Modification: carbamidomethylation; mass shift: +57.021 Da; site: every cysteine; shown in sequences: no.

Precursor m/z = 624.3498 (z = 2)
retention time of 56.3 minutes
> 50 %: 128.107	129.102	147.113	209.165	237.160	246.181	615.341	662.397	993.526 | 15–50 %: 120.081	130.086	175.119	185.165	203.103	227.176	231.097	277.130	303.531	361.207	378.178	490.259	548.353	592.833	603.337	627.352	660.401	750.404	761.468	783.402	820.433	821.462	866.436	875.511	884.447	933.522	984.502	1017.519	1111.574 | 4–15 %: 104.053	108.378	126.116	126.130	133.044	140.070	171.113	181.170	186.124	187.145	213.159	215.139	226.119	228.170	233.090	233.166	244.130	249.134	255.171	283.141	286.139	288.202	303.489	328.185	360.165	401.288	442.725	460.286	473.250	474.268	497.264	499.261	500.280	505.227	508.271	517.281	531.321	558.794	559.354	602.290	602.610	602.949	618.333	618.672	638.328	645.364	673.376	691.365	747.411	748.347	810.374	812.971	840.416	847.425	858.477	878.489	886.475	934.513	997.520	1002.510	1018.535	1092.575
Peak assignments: y1 +K (147.113); y2 +V (246.181); y3 +D (361.207); y4 +E (490.259); y5 +L (603.337); y6 +F (750.404); y7 +K (878.489); y8 +D (993.526); y8²⁺ (497.264); y9 +V (1092.575); b2 +(ac)-LV (255.171); b5 +DKF (645.364); b8 +LED (1002.510); y1-H2O (129.102); y1-NH3 (130.086); y2-H2O (228.170); b2-H2O (237.160); b5-H2O (627.352); b8-H2O (984.502); a1 (128.107); a2 (227.176); parent-H2O²⁺ (615.341); internal FLED (505.227); Imm-F (120.081)
Proposed peptide: (ac)-LVDKFLEDVK
Certainty: 0.90
Calculated mass: 1246.6809 Da
Precursor mass error: +3.3 ppm
Measured neutral mass: 1246.685 Da
Order taken from the database: none

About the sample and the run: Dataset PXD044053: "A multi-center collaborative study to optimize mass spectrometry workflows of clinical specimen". The material is from Homo sapiens. Proteolytic enzyme: trypsin. How were the ions fragmented? By HCD.